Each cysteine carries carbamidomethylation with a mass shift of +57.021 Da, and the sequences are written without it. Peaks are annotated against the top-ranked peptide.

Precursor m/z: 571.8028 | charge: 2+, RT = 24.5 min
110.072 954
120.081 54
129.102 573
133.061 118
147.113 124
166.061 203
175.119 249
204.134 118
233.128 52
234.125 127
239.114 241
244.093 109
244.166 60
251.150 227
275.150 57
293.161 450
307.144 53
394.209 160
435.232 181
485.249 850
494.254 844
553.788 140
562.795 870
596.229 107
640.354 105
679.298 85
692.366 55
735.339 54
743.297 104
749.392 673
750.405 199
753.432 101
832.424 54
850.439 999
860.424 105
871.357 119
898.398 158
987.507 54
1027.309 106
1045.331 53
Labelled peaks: y1 at 175.119, y3 at 435.232, y5 at 692.366, y6 at 749.392, y7 at 850.439, y8 at 987.507, y8^2 at 494.254, b2 at 293.161, b3 at 394.209, y7-H2O at 832.424, y8-H2O^2 at 485.249, b2-H2O at 275.150, parent-H2O^2 at 562.795, internal HT at 239.114, imm. H at 110.072
Leading candidate: [Acetyl]-IHTGEKPYR
Reliability: almost certain
Modified residues: acetylation on the N-terminus
Precursor mass error: +2.7 ppm
Bonds covered: 6 of 8

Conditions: The material is from Homo sapiens. For digestion, trypsin was used. Which fragmentation method? HCD.